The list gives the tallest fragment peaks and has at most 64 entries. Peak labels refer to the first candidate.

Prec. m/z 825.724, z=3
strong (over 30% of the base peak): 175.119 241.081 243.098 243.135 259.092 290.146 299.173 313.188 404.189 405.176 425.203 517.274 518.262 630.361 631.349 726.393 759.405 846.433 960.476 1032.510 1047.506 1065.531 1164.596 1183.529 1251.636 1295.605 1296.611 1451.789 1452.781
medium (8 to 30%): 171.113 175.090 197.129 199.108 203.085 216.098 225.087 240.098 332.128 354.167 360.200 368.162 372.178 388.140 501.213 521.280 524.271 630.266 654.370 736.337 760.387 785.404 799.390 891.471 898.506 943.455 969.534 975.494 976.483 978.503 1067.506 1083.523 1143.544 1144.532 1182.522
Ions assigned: 171.113 [b2]; 175.119 [y1]; 290.146 [y2]; 299.173 [b3]; 354.167 [internal LEE-H2O]; 372.178 [internal LEE]; 404.189 [y3]; 517.274 [y4]; 524.271 [b5-NH3]; 630.361 [y5]; 759.405 [y6]; 799.390 [b7]; 846.433 [y7]; 943.455 [y8-NH3]; 960.476 [y8]; 1047.506 [y9]
Peptide candidates:
#1 LGQLEEELEEEQSNSELLNDR selected as M+1, 85%
PTMs: none
Molecular formula: C101H164N28O44
Calculated mass: 2473.1456 Da
Matched intensity: 31%
Protein match: Myosin-14 (MYH14, Q7Z406)
Taxon: Homo sapiens
Order not fixed by the main ion series: L1-G2, L4-E7, L8-Q12

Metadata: The origin of the sample is Homo sapiens. Conditions of this sample: material: colon mucosa biopsy; clinical group: rheumatoid arthritis, gastrointestinal healthy; method: label-free LC-MS/MS, Q Exactive Plus, positive DDA. Proteolytic enzyme: trypsin. Precursor fragmentation: HCD.